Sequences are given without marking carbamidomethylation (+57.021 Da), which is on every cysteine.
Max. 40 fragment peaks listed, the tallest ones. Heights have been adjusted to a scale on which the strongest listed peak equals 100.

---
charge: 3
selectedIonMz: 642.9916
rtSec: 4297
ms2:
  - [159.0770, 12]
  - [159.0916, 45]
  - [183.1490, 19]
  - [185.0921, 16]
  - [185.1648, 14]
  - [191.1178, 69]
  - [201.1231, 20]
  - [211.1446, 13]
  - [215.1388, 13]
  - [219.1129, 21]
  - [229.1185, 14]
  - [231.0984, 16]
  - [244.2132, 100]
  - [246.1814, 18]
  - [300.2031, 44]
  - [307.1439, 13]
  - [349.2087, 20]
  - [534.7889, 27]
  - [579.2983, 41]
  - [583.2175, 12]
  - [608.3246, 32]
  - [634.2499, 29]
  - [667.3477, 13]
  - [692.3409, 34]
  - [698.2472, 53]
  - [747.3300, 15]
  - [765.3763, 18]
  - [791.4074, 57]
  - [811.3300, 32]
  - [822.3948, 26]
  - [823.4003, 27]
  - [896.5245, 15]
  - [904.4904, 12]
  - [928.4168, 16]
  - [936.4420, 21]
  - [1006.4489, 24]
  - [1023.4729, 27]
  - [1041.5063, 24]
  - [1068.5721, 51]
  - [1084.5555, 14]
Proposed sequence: KWFTEVLSNGWTETTK, 0.99
Formula: C89H131N21O27 | Backbone bonds with an ion: 8 of 15 | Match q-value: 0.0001 | From protein: START domain-containing protein (EHI_161070, C4M2S3) | Protein positions: 26-41 | Order taken from the database: K1-E5, T12-E13, T14-K16
Peak assignments:
159.0916 → imm W
349.2087 → y3
579.2983 → y5
692.3409 → b5
765.3763 → y6
791.4074 → b6
822.3948 → y7
823.4003 → y7 isotope
904.4904 → b7
936.4420 → y8
1006.4489 → y9-17
1023.4729 → y9
Likely also present: AFGDFKDFLVK, 2+, precursor 643.84. Ions: b2 219.1129, y2 246.1814, y7 896.5245, b8 928.4168, b9 1041.5063, y9 1068.5721

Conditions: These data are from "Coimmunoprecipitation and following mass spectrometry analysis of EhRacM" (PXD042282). The sample was taken from Entamoeba histolytica HM-1:IMSS. Peptides were produced with trypsin as the protease. What were the spectra measured on? Orbitrap Fusion Lumos.